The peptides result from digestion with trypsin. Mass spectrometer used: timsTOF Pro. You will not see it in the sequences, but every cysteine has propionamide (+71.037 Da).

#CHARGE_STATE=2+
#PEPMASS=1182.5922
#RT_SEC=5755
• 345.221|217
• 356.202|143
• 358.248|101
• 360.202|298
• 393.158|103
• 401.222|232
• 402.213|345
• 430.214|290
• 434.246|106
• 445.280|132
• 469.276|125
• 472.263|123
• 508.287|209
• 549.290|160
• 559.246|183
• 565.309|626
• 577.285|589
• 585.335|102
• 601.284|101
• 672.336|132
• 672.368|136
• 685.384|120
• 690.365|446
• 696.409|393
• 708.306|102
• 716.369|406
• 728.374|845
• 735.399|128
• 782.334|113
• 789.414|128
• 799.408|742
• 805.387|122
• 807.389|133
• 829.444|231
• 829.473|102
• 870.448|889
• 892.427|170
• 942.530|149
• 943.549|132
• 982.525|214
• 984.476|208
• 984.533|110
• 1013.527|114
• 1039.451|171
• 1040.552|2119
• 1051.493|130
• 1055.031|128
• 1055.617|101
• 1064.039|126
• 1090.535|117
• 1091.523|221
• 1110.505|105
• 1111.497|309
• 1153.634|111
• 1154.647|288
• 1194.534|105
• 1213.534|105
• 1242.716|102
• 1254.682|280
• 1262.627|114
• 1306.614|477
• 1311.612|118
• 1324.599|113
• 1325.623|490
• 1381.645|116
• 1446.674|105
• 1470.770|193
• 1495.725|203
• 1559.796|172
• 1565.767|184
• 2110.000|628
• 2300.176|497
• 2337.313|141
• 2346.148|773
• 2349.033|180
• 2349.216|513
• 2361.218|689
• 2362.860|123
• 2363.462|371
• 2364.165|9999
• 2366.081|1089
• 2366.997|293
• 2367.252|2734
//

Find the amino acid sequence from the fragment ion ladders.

The precursor ion (m/z 1182.5922, charge 2+) has a neutral mass of 2363.170 Da.

From a start of water plus a proton (19.018), the y ions read from the C-terminal end:
y(n) 345.221: +326.203 = a stretch that the mass alone does not identify
y(n) 508.287: +163.066 = Y
y(n) 565.309: +57.022 = G
y(n) 728.374: +163.065 = Y
y(n) 799.408: +71.034 = A
y(n) 870.448: +71.040 = A
y(n) 1040.552: +170.104 = a gap, perhaps A + V, or G + L/I
y(n) 1153.634: +113.082 = L/I
y(n) 1254.682: +101.048 = T
y(n) 1559.796: +305.114 = a stretch that the mass alone does not identify
From: last y ion; to: whole peptide (MH+); difference: 804.38 = a stretch that the mass alone does not identify

Start at 1.007 (a proton) and follow the b series from the N-terminus:
b(n) 430.214: +429.207 = a stretch that the mass alone does not identify
b(n) 577.285: +147.071 = F
b(n) 690.365: +113.080 = L/I
b(n) 805.387: +115.022 = D
b(n) 892.427: +87.040 = S
b(n) 1039.451: +147.024 = M(+15.99)
b(n) 1110.505: +71.054 = A
b(n) 1381.645: +271.140 = a gap, perhaps D + R
b(n) 1565.767: +184.122 = a gap, perhaps A + L/I

Joining the ladders at b 1381.645 and y 1040.552: 57.01 = G
Joining the ladders at b 1381.645 and y 870.448: 113.09 = L/I

Together the steps give [429.207 Da]FLDSM[Oxidation]ATLGLAAYGY[326.203 Da], with each open stretch written as its mass. Leu and Ile weigh the same, so both are written L.

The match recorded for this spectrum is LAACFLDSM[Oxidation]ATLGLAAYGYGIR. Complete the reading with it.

429.207 = LAAC[Propionamide] (calculated 429.205)
326.203 = GIR (calculated 326.207)
The peptide's calculated mass is 2363.165 Da.

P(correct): 99%
Interpreted peaks: {"345.221": "y3", "393.158": "ACF internal", "430.214": "b4", "508.287": "y4", "565.309": "y5", "577.285": "b5", "690.365": "b6", "728.374": "y6", "799.408": "y7", "805.387": "b7", "870.448": "y8", "892.427": "b8", "1039.451": "b9", "1040.552": "y10", "1055.031": "y19^2", "1090.535": "y20^2", "1110.505": "b10", "1153.634": "y11", "1254.682": "y12", "1306.614": "b12-H2O", "1381.645": "b13", "1559.796": "y15", "1565.767": "b15", "2364.165": "prec"}